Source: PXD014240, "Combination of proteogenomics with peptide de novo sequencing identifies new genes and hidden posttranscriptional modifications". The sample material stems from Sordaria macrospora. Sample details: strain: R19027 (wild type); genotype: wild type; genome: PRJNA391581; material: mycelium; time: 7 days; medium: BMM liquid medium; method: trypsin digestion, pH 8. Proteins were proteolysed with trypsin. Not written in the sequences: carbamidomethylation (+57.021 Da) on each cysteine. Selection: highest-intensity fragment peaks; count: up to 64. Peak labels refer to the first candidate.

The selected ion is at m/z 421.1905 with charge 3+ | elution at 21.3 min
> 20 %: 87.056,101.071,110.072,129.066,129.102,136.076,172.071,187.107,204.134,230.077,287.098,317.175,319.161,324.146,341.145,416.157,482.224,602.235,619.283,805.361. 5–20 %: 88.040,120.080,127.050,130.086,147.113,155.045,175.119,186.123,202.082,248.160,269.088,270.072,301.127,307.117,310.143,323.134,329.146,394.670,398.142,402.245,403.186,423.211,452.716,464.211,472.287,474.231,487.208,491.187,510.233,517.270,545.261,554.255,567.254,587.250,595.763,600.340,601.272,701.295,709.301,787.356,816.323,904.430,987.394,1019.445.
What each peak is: 147.113 y_1, 204.134 y_2, 319.161 y_3, 482.224 y_4, 619.283 y_5, 310.143 y_5(2+), 805.361 y_6, 403.186 y_6(2+), 904.430 y_7, 452.716 y_7(2+), 510.233 y_8(2+), 567.254 y_9(2+), 595.763 y_10(2+), 129.066 b_2, 129.102 y_1-18, 130.086 y_1-17, 186.123 y_2-18, 187.107 y_2-17, 464.211 y_4-18, 601.272 y_5-18, 787.356 y_6-18, 394.670 y_6-17(2+), 587.250 y_10-17(2+), 101.071 a_2, 172.071 int(GN), 202.082 int(ND-28), 230.077 int(ND), 287.098 int(GND), 301.127 int(HY), 324.146 int(WH), 329.146 int(NDV), 416.157 int(HYD), 423.211 int(VWH), 487.208 int(WHY), 602.235 int(WHYD), 87.056 immonium N, 88.040 immonium D, 110.072 immonium H, 136.076 immonium Y
Likeliest peptide: AGNDVWHYDGK
Confidence: very strong, 99%
Modified residues: none; Theoretical neutral mass: 1260.5523 Da; Precursor mass error: -2.1 ppm; Backbone bonds with an ion: 10 of 10; Residues the ladder does not order: none